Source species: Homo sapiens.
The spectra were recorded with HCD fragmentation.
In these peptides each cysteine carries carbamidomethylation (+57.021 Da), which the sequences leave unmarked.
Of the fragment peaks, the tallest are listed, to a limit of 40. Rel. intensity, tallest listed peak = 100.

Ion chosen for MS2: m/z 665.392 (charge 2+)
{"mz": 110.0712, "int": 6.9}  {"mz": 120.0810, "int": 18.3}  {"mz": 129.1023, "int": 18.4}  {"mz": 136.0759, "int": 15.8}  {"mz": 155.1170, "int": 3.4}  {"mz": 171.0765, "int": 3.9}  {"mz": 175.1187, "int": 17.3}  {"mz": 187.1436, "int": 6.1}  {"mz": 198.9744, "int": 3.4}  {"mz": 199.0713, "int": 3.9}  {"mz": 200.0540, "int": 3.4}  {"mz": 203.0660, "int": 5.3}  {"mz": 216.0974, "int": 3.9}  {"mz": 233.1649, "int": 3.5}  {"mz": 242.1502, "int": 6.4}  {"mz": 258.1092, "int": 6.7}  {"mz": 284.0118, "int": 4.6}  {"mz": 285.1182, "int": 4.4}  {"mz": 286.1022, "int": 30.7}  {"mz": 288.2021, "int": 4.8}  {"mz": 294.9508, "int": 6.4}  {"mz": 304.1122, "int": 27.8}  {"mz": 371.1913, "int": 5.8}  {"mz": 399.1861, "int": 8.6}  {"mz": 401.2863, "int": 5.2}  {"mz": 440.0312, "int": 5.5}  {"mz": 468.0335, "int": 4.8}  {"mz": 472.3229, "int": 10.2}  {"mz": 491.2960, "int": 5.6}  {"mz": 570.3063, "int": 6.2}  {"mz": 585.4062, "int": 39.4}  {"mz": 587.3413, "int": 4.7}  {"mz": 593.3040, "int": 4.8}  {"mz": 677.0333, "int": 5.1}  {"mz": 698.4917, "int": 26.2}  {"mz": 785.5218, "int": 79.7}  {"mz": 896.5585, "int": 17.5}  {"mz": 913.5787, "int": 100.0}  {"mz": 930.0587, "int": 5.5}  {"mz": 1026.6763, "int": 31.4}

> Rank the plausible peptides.
SN(deam)TIQSIIAIIR [0.99]

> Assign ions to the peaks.
y1 at 175.1187 | b2 at 203.0660 | internal QS at 216.0974 | internal IQ at 242.1502 | b3-H2O at 286.1022 | y2 at 288.2021 | b3 at 304.1122 | b4-H2O at 399.1861 | y3 at 401.2863 | y4 at 472.3229 | y5 at 585.4062 | y6 at 698.4917 | y7 at 785.5218 | y8-NH3 at 896.5585 | y8 at 913.5787

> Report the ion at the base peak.
m/z: 913.5787 | Ion: y8 | Description: the last 8 residues (QSIIAIIR), charge 1+